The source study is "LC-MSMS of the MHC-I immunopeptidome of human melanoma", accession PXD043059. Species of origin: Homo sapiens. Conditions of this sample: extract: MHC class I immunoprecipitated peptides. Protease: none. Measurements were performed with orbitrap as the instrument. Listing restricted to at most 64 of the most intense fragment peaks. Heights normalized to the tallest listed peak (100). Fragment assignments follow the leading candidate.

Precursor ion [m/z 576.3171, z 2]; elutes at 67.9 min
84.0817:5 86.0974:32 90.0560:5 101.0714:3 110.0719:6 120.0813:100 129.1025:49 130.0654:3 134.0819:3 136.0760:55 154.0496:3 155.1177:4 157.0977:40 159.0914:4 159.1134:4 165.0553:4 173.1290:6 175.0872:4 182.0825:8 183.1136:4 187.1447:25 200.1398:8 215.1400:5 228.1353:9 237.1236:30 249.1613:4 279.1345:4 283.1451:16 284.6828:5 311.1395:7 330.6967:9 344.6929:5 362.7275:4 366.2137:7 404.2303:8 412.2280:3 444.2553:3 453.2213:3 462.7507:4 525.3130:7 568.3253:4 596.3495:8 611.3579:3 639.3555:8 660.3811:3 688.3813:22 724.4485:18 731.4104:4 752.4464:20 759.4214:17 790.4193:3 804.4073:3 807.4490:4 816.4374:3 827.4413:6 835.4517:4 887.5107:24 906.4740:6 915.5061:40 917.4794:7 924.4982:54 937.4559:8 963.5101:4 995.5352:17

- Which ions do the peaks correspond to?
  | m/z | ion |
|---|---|
| 90.0560 | y1+ +A |
| 237.1236 | y2+ +F |
| 827.4413 | y7+ |
| 924.4982 | y8+ +P |
| 462.7507 | y8++ |
| 995.5352 | y9+ +A |
| 157.0977 | b2+ +GV |
| 228.1353 | b3+ +A |
| 568.3253 | b6+ +PSR |
| 639.3555 | b7+ +A |
| 752.4464 | b8+ +I |
| 915.5061 | b9+ +Y |
| 906.4740 | y8-H2O+ |
| 129.1025 | a2+ |
| 200.1398 | a3+ |
| 724.4485 | a8+ |
| 887.5107 | a9+ |
| 283.1451 | int YF-CO |
| 311.1395 | int YF |
| 525.3130 | int PSRAI |
| 688.3813 | int PSRAIY |
| 86.0974 | imm L/I |
| 120.0813 | imm F |
| 136.0760 | imm Y |

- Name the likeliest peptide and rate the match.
  GVAPSRAIYFA
Estimated confidence: 0.99

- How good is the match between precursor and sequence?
  The error is +5.3 ppm, given a calculated m/z of 576.3140.

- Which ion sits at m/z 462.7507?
  The ion y8++ gives the peak at m/z 462.7507; it corresponds to the last 8 residues (PSRAIYFA), charge 2+.

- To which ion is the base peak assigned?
  mz=120.0813; ion=imm F; description=the immonium ion of phenylalanine

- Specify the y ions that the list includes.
  y1, y2, y7, y8 and y9.